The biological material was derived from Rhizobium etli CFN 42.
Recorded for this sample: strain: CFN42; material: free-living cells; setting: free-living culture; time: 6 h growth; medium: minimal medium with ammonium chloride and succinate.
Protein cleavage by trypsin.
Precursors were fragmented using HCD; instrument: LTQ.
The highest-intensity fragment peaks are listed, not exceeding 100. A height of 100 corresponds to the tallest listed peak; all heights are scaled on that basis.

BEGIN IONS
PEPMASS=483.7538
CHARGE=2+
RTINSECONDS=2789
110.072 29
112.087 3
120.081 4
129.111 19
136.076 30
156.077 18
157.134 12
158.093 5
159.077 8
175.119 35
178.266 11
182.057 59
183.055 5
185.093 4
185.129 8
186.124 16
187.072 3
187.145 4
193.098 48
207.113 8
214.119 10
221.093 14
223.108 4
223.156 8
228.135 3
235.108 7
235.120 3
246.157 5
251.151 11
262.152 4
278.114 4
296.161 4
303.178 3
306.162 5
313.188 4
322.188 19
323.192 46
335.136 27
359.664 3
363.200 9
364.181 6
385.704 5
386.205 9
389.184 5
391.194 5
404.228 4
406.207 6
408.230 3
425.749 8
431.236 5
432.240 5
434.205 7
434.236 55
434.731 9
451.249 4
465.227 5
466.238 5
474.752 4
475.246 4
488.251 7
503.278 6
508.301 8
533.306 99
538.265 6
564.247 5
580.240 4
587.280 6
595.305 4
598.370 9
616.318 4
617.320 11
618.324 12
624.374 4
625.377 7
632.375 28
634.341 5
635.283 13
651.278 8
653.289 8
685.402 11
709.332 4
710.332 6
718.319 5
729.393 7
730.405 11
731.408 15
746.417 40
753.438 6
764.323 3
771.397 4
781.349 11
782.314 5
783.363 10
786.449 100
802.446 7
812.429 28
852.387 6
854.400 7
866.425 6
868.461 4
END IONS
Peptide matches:
1. GYNVVATSR: almost certain, 99%
PTMs: none; Theoretical neutral mass: 965.4930 Da; Protein: Probable oxidoreductase protein (RHE_CH02692, Q2K6S3); Residues: 28-36; Neutral mass: 965.493 Da
Matched peaks:
112.087  imm. R-NH3
136.076  imm. Y
158.093  y1-NH3
175.119  y1
193.098  a2
221.093  b2
262.152  y2
313.188  int(NVV)
335.136  b3
363.200  y3
406.207  a4
434.205  b4
434.236  y4
474.752  precursor-H2O^2+
475.246  precursor-NH3^2+
533.306  y5
587.280  b6-NH3
632.375  y6
729.393  y7-NH3
746.417  y7